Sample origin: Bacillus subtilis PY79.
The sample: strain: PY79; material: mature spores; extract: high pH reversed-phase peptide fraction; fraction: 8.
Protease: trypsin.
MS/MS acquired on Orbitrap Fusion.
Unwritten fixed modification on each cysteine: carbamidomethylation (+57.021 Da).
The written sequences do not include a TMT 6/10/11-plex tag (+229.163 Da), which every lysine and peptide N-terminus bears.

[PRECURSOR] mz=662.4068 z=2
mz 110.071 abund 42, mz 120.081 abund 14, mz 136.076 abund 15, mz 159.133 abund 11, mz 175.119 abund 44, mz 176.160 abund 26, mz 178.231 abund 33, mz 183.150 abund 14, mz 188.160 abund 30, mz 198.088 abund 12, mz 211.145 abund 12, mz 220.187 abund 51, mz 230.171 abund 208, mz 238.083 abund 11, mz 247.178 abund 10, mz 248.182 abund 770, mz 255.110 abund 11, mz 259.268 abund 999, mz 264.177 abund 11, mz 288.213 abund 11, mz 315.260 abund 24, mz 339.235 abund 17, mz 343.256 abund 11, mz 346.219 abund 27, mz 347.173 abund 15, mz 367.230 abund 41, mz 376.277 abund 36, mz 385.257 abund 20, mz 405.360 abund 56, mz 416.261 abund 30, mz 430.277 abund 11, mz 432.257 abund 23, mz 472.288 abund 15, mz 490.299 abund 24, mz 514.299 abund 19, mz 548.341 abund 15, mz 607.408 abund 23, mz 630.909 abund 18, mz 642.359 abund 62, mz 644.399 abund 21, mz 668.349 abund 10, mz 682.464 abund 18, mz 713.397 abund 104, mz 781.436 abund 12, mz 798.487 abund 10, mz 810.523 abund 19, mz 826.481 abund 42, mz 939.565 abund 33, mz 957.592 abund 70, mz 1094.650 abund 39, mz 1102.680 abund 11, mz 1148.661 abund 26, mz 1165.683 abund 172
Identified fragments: 230.171: intact tag; 713.397: b4; 957.592: y8; 642.359: b3; 175.119: y1; 110.071: immonium H; 826.481: b5; 367.230: b1; 939.565: b6; 385.257: y3; 514.299: b2; 810.523: y7; 682.464: y6; 339.235: a1; 120.081: immonium F; 798.487: a5
Proposed peptide: HFQAILPLR (confidence 99%)
PTMs: only the fixed ones
Elemental formula: C60[13C]4H103N16[15N]O13
Monoisotopic mass: 1322.8026 Da
Error: -2.7 ppm
Share of listed intensity explained: 22%
Cleavages seen: 7 of 8
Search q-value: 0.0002
Protein: DNA gyrase subunit B (gyrB, P05652)
Neutral mass: 1322.799 Da
Stretches of unproven order: P7-L8